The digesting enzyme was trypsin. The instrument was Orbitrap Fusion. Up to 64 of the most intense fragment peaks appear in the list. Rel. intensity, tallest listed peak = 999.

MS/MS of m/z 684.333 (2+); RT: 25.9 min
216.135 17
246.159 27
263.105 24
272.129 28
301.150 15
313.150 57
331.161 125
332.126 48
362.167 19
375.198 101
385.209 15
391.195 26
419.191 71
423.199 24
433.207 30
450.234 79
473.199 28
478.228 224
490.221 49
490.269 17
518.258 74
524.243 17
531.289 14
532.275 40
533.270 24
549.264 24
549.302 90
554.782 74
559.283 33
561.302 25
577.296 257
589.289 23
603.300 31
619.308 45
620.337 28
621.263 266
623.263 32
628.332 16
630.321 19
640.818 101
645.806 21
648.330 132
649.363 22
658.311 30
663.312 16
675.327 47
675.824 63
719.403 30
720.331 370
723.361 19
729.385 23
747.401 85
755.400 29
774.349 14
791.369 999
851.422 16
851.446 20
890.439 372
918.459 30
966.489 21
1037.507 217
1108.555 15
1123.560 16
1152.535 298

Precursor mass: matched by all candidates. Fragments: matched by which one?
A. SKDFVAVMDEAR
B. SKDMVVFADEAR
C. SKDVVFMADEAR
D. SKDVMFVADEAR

A. For the b and y ions, the match counts are 16 for A, 8 for B, 8 for C and 8 for D.

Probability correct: 99%
Annotation: 246.159 [y2 +AR], 375.198 [y3 +E], 490.221 [y4 +D], 621.263 [y5 +M], 720.331 [y6 +V], 791.369 [y7 +A], 890.439 [y8 +V], 1037.507 [y9 +F], 1152.535 [y10 +D], 640.818 [y11++ +K], 216.135 [b2 +SK], 331.161 [b3 +D], 478.228 [b4 +F], 577.296 [b5 +V], 648.330 [b6 +A], 747.401 [b7 +V], 473.199 [y4-NH3], 774.349 [y7-NH3], 313.150 [b3-H2O], 559.283 [b5-H2O], 630.321 [b6-H2O], 729.385 [b7-H2O], 450.234 [a4], 549.302 [a5], 620.337 [a6], 719.403 [a7], 675.327 [precursor-H2O++], 675.824 [precursor-NH3++], 391.195 [internal KDF], 433.207 [internal DFVA], 490.269 [internal KDFV]